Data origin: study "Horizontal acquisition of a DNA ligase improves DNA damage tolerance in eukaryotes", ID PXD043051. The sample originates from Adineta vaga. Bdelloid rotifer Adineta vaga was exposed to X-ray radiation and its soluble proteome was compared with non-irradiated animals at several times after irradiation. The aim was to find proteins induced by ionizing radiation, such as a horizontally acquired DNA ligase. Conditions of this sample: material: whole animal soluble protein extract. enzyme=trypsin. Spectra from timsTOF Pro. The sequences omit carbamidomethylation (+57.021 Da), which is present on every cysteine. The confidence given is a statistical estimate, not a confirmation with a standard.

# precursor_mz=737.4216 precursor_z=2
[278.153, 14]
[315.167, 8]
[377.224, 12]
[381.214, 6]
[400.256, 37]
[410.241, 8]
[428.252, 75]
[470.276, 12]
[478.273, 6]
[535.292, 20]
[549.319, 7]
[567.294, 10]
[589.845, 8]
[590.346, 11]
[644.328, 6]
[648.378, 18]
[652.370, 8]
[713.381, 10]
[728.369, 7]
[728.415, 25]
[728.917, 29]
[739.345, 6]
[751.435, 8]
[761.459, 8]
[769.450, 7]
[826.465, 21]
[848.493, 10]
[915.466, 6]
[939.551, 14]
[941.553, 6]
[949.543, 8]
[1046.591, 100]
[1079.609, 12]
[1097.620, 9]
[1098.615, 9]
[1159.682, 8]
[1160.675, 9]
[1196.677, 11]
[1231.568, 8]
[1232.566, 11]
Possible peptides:
  KGEIPTSILGTVMK, 65%
  KGEIPTSLLGTVMK, 30%
The sequence fits with Ile and with Leu.
Interpreted peaks, assuming the first: 1046.591 y10; 428.252 b4; 400.256 a4; 728.917 precursor-NH3^2+; 728.415 precursor-H2O^2+; 826.465 b8; 535.292 y5; 648.378 y6; 939.551 b9; 278.153 y2; 377.224 y3; 470.276 b9^2+; 1079.609 b11-H2O; 590.346 b12-NH3^2+; 1196.677 b12; 713.381 b7; 848.493 y8; 1098.615 b11 isotope; 1097.620 b11; 761.459 y7; 315.167 b3; 1159.682 y11; 410.241 b4-H2O; 949.543 y9; 589.845 b12-H2O^2+; 549.319 b11^2+; 478.273 y4